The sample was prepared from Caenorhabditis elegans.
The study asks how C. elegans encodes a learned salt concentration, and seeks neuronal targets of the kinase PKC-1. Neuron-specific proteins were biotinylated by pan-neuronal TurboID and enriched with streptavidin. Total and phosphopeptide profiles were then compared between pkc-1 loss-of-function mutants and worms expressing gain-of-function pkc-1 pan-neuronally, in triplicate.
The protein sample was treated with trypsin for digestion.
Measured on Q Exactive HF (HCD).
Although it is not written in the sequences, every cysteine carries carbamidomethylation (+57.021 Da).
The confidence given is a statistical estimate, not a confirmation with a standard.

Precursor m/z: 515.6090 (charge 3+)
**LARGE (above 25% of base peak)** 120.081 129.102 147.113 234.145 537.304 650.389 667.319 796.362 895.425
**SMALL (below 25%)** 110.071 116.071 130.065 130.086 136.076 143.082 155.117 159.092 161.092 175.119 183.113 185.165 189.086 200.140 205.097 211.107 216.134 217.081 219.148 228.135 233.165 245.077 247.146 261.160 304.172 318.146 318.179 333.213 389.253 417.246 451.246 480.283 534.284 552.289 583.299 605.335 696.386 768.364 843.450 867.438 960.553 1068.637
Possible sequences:
#1 RFFTDEVIGFVSK (confidence 99%)
Modifications: none; Explained intensity: 75%; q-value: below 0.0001; Protein: Dual specificity mitogen-activated protein kinase kinase mek-2 (mek-2, Q10664); Residues: 327-339; Neutral mass: 1543.805 Da
Labelled peaks: 120.081 F immonium | 129.102 y1-H2O | 130.086 y1-NH3 | 147.113 y1 | 189.086 internal TD-CO | 205.097 internal GF | 216.134 y2-H2O | 217.081 internal TD | 219.148 internal FV-CO | 234.145 y2 | 245.077 internal DE | 247.146 internal FV | 304.172 b2 | 318.179 internal IGF | 333.213 y3 | 417.246 internal VIGF | 451.246 b3 | 480.283 y4 | 534.284 b4-H2O | 537.304 y5 | 552.289 b4 | 650.389 y6 | 667.319 b5 | 768.364 a6 | 796.362 b6 | 867.438 a7 | 895.425 b7